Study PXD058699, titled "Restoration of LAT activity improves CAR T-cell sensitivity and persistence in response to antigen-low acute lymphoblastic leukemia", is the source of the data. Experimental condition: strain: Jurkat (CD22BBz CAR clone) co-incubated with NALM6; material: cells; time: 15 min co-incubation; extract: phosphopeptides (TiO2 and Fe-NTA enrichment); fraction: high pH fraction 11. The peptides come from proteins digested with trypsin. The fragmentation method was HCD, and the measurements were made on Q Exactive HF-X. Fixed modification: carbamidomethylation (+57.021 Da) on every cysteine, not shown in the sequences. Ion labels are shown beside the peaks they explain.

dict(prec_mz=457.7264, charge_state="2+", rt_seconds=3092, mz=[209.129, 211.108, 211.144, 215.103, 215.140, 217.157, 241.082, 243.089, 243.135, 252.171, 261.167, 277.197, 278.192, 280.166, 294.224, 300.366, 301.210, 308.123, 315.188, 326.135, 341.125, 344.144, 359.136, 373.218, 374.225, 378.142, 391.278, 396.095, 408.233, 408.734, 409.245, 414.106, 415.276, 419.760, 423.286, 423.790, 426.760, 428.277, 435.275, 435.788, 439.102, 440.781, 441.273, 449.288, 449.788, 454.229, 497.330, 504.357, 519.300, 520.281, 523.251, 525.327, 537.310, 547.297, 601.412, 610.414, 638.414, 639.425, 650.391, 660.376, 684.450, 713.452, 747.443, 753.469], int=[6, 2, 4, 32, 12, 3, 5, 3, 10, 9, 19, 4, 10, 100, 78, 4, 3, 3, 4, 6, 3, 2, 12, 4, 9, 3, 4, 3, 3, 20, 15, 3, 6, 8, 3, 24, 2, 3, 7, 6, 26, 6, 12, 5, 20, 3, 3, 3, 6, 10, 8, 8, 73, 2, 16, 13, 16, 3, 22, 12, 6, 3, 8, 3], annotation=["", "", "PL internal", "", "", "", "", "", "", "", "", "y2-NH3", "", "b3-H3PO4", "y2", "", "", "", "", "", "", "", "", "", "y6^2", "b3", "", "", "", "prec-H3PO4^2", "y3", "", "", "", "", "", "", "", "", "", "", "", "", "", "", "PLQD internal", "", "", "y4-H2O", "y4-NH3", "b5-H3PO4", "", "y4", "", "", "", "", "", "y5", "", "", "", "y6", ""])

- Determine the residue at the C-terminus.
  R, that is, arginine.

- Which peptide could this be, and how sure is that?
  S(+79.97)PLQDLR(+6.02) (very high)

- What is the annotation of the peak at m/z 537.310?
  The m/z 537.310 peak is y4, meaning the last 4 residues (QDLR), charge 1+.